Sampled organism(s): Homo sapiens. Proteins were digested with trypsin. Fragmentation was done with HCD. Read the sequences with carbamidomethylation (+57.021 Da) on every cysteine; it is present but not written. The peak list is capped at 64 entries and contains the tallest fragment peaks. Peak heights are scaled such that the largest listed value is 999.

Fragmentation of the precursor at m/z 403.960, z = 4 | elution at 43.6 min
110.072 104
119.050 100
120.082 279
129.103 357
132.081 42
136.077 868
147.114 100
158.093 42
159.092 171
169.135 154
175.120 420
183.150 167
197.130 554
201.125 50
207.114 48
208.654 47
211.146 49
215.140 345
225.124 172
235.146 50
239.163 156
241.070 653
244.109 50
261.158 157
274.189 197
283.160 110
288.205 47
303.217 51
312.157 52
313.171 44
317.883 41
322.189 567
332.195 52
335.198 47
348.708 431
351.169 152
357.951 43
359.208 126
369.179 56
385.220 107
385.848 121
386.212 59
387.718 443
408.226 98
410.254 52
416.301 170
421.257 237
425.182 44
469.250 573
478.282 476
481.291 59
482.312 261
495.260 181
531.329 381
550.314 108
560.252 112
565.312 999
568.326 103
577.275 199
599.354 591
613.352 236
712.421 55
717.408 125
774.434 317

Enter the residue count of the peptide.
Residues: 14.

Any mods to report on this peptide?
No modifications to list.

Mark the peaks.
175.120 (y1), 303.217 (y2), 416.301 (y3), 208.654 (y3(2+)), 531.329 (y4), 717.408 (y5), 359.208 (y5(2+)), 774.434 (y6), 387.718 (y6(2+)), 469.250 (y7(2+)), 313.171 (y7(3+)), 577.275 (b6), 158.093 (y1-17), 560.252 (b6-17), 136.077 (imm(Y)), 159.092 (imm(W))

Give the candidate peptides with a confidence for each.
YKGNGGVYGWDLKR
Confidence in the match: 0.90

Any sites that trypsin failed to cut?
The missed-cleavage count is 2, with no cut after K2 and K13.

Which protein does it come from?
Dolichol-phosphate mannosyltransferase subunit 1 (DPM1, O60762), residues 148 to 161.

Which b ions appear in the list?
b6.

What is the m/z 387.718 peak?
It is y6(2+) at m/z 387.718: the last 6 residues (GWDLKR), charge 2+.